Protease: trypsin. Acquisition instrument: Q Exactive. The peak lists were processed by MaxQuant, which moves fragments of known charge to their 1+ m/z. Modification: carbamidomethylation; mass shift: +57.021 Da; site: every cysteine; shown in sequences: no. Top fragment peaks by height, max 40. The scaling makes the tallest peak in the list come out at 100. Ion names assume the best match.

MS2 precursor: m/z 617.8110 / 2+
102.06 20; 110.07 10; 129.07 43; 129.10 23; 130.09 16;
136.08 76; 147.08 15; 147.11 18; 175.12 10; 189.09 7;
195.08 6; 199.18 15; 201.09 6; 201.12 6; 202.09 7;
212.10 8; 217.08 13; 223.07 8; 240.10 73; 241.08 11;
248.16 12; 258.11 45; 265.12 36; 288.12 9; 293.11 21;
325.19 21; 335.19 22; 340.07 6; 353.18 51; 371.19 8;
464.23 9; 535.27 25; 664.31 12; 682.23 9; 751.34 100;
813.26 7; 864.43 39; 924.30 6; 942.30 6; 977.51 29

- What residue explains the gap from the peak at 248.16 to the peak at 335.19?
  The two peaks differ by 87.03; this matches serine (S), residue mass 87.03.

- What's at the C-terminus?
  K (lysine).

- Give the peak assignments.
  147.11  y1
248.16  y2
335.19  y3
464.23  y4
535.27  y5
664.31  y6
751.34  y7
864.43  y8
977.51  y9
258.11  b2
371.19  b3
129.10  y1-18
130.09  y1-17
240.10  b2-18
241.08  b2-17
353.18  b3-18
102.06  a1
189.09  int(ST)
201.09  int(EA)
201.12  int(IS)
217.08  int(SE)
288.12  int(SEA)

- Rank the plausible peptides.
  EQLISEAESTK (high, 99%)

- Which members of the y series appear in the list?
  y1, y2, y3, y4, y5, y6, y7, y8 and y9.

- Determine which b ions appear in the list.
  b2 and b3.